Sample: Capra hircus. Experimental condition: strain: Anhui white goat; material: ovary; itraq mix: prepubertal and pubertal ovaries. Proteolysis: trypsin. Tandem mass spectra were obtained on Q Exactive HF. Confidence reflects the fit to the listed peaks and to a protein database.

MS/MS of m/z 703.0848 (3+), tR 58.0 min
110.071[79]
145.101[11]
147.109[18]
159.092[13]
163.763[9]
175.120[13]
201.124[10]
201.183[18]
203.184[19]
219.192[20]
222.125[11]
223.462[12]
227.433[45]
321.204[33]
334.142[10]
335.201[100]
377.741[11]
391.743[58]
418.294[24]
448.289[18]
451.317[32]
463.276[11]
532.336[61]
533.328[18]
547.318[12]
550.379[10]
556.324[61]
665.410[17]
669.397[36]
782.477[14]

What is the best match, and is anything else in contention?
{"(itraq8)-LNHLLTDIFADVK(itraq8)": 0.99}

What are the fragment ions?
m/z 451.317: y1
m/z 550.379: y2
m/z 665.410: y3
m/z 418.294: b1
m/z 532.336: b2
m/z 669.397: b3
m/z 335.201: b3^2+
m/z 782.477: b4
m/z 391.743: b4^2+
m/z 448.289: b5^2+
m/z 556.324: b7^2+
m/z 547.318: b7-H2O^2+
m/z 110.071: immonium H

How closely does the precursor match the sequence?
The calculated m/z is 703.0839, so the error is +1.3 ppm.